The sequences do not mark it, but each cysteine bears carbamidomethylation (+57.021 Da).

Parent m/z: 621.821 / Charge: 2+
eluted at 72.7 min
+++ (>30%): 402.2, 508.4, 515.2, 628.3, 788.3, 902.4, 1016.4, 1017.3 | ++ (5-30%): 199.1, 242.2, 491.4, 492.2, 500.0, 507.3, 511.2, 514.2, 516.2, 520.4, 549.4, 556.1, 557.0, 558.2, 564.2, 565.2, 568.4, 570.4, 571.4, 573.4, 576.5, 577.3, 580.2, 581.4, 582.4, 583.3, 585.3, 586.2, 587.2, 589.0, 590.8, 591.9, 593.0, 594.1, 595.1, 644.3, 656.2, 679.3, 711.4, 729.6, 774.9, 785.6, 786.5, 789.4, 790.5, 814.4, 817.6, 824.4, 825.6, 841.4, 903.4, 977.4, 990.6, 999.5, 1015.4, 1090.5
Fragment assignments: 242.2 = y2 | 402.2 = y3 | 515.2 = y4 | 628.3 = y5 | 788.3 = y6 | 902.4 = y7 | 1016.4 = y8 | 508.4 = y8++ | 565.2 = y9++ | 841.4 = b7 | 824.4 = b7-NH3 | 199.1 = a2 | 516.2 = y4 isotope | 789.4 = y6 isotope | 825.6 = b7-NH3 isotope | 903.4 = y7 isotope | 1017.3 = y8 isotope
Proposed sequence: LINNCLICGR(+10) (0.99)
Chemical formula: C44[13C]6H89N13[15N]4O15S2 | Calculated mass: 1241.6248 Da | Backbone bonds with an ion: 8 of 9 | Protein's organism: Homo sapiens | Precursor neutral mass: 1241.627 Da | Stretches of unproven order: G9-R10

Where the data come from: Sample: Homo sapiens. Sample details: strain: RPE-1; material: cell lysate; extract: GFP nanotrap immunoprecipitation; silac channels: GFP (light), GFP-SNX3 (medium), GFP-SNX12 (heavy). Peptides were produced with trypsin as the protease. MS instrument: LTQ Orbitrap Velos | fragmentation: CID. Fragment tolerance: 0.5 m/z.